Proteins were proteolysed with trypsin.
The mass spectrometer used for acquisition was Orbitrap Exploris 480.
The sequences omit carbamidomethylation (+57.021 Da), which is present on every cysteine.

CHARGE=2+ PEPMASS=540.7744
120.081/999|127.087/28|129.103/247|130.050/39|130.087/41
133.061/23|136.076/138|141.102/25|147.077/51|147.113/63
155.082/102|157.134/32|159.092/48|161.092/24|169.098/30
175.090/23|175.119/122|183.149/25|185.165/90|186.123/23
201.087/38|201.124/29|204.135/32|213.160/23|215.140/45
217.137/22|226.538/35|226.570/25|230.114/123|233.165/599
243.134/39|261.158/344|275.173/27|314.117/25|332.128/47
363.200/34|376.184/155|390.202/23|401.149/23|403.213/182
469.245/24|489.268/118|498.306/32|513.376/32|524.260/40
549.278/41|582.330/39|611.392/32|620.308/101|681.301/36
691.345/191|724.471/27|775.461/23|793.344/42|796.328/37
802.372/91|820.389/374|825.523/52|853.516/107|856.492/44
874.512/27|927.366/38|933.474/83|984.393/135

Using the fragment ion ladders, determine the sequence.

The 2+ precursor ion, m/z 540.7744, has neutral mass 1079.534 Da.

The y series goes from the C-terminus, and its starting value is water plus a proton (19.018):
y1 147.113: +128.095 = K
y2 204.135: +57.022 = G
y4 376.184: +172.049 = a gap, perhaps D + G
y5 489.268: +113.084 = L/I
y6 620.308: +131.040 = M
y7 691.345: +71.037 = A
y9 933.474: +242.129 = a gap, perhaps E + L/I, or K + N
Whole peptide (MH+) minus the last y ion: 147.07 = F

b ladder (N-terminus first), start = proton (1.007):
b2 261.158: +260.151 = a gap, perhaps F + L/I
b3 390.202: +129.044 = E
b(n) 820.389: +430.187 = a gap, left open
Beyond the last b ion, up to the whole peptide (MH+, less water): 242.14 = a gap, perhaps E + L/I, or K + N

Across the two ladders, b 261.158 to the complement of y 933.474: 113.08 = L/I
Across the two ladders, b 820.389 to the complement of y 376.184: 115.02 = D
Across the two ladders, b 820.389 to the complement of y 204.135: 57.02 = G

The matching peptide is FLEAMLDGGK; 1079.532 Da is its calculated mass. The mass differences alone cannot distinguish L from I.

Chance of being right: 99%
Interpreted peaks:
120.081 → imm F
129.103 → y1-H2O
130.087 → y1-NH3
147.113 → y1
186.123 → y2-H2O
201.087 → int(EA)
204.135 → y2
215.140 → int(LE-CO)
233.165 → a2
243.134 → int(LE)
261.158 → b2
314.117 → int(EAM-H2O)
332.128 → int(EAM)
376.184 → y4
390.202 → b3
489.268 → y5
620.308 → y6
691.345 → y7
802.372 → b7-H2O
820.389 → b7
933.474 → y9